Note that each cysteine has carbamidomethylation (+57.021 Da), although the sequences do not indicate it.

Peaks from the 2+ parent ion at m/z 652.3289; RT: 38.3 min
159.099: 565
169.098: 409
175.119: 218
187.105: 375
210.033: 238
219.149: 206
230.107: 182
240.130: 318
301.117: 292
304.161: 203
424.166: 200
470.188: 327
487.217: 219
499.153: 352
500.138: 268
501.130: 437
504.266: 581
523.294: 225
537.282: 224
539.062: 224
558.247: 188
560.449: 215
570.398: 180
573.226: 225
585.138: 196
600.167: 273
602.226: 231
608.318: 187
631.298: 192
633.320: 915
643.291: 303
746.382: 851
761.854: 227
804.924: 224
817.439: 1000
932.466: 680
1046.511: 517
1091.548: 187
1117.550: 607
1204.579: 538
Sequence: VSANDALETVER
Match confidence: 99%
Modified residues: none
Molecular formula: C53H90N16O22
Bonds covered: 9 of 11
Measured neutral mass: 1302.643 Da
Residues whose order the peaks leave open: E8-V10
Identified fragments:
y7 817.44
y5 633.32
y8 932.47
y10 1117.55
y11 1204.58
y9 1046.51
b2-H2O 169.10
b2 187.11
b5-NH3 470.19
b5 487.22
y1 175.12
y2 304.16
b6 558.25

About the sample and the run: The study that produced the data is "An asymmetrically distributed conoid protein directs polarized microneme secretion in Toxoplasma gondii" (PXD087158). The sample derives from Toxoplasma gondii ME49. Proximity-labelling proteomics in Toxoplasma gondii to map protein neighbourhoods of the inner conoid. CF5-TurboID samples were compared with cytosolic TurboID controls, and N- and C-terminal ICAT TurboID fusions were compared with matching controls, with two to three biological replicates each. Sample details: extract: streptavidin enrichment of biotinylated proteins, in-gel tryptic digest. Proteins were proteolysed with trypsin.